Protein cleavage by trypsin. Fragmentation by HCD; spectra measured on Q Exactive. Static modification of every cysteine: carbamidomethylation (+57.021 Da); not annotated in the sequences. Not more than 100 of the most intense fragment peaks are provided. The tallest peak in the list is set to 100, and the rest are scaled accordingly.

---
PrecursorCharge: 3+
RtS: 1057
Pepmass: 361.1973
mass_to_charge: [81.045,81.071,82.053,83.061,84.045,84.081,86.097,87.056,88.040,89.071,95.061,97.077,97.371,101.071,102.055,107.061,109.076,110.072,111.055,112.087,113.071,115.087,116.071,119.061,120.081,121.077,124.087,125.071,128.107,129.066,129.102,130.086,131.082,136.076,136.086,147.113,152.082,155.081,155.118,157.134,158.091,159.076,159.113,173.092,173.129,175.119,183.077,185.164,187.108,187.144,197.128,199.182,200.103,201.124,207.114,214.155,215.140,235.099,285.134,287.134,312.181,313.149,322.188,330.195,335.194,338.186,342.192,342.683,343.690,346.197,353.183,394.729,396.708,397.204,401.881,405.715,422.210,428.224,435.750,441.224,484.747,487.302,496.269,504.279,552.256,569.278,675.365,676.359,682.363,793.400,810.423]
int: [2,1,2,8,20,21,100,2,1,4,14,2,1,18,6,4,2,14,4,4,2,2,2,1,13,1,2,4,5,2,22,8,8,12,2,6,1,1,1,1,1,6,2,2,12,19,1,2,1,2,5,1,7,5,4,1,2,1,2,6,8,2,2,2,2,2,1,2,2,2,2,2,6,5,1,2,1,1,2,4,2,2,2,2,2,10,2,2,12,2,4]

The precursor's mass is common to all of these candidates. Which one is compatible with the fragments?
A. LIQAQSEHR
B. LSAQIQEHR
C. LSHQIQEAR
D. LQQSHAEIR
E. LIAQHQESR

The peptide is LSAQIQEHR (B).

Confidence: 0.99
Identified fragments:
175.119	y1
312.181	y2
441.224	y3
569.278	y4
682.363	y5
810.423	y6
405.715	y6++
484.747	y8++
201.124	b2
158.091	y1-NH3
552.256	y4-NH3
793.400	y6-NH3
396.708	y6-H2O++
397.204	y6-NH3++
173.129	a2
131.082	SA-CO internal
159.076	SA internal
200.103	AQ internal
287.134	SAQ internal
84.045	imm(E-H2O)
86.097	imm(L/I)
101.071	imm(Q)
102.055	imm(E)
110.072	imm(H)
112.087	imm(R-NH3)